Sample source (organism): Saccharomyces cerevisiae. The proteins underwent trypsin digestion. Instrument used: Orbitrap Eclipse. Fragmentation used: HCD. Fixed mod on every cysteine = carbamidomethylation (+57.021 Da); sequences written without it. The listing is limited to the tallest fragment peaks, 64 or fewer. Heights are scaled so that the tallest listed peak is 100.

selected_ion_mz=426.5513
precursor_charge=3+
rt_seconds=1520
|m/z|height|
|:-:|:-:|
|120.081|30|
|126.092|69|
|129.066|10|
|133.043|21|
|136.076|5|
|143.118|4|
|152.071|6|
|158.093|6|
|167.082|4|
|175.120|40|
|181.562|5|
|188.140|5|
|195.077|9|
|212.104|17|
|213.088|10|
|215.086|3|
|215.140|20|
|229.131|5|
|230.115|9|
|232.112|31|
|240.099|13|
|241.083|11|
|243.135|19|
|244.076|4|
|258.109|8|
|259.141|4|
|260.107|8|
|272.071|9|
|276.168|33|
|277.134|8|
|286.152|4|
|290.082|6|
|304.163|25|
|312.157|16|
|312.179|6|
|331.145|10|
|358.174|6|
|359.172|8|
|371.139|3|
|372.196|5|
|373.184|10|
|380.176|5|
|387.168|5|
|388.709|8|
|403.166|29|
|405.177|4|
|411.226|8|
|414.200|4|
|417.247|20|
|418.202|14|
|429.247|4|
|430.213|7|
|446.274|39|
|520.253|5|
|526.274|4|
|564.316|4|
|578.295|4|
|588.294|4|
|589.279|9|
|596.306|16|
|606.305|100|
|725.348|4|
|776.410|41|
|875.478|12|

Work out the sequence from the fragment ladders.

Converting the precursor at m/z 426.5513 (3+) to neutral mass gives 1276.632 Da.

y ions, from the C-terminus, starting at water plus a proton (19.018):
y1 175.120: +156.102 = R
y2 276.168: +101.048 = T
y? 446.274: +170.106 = a gap that may be A + V, or G + L/I (this step gives no order)
y? 606.305: +160.031 = C(+57.02)
y? 776.410: +170.105 = a gap that may be A + V, or G + L/I (this step gives no order)
y? 875.478: +99.068 = V
Gap from the last y ion to MH+: 402.16 = an unresolved gap

For the b series, read from the N-terminus and start from a proton (1.007):
b2 243.135: +242.128 = a gap that may be E + L/I, or K + N (this step gives no order)
b3 403.166: +160.031 = C(+57.02)

These singly charged ions give only part of the sequence: {242.128}CV{170.105}C{170.106}TR.

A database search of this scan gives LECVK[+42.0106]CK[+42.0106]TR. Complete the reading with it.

242.128: LE, 242.127 by calculation
170.105: K[+42.0106], 170.106 by calculation
170.106: K[+42.0106], 170.106 by calculation
Total: 1276.627 Da calculated, 1276.632 Da from the precursor.

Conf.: good
Labelled peaks: immonium K(ac)-NH3 126.09 | immonium C(cam) 133.04 | immonium K(ac) 143.12 | y1-NH3 158.09 | y1 175.12 | a2 215.14 | int CV-CO 232.11 | b2 243.14 | y2-NH3 259.14 | int CV 260.11 | int EC-H2O 272.07 | y2 276.17 | int EC 290.08 | int K[+42.0106]C 331.15 | y5^2 388.71 | b3 403.17 | y3-NH3 429.25 | int CVK[+42.0106] 430.21 | y3 446.27 | y4-H2O 588.29 | y4-NH3 589.28 | y4 606.31 | y5 776.41 | y6 875.48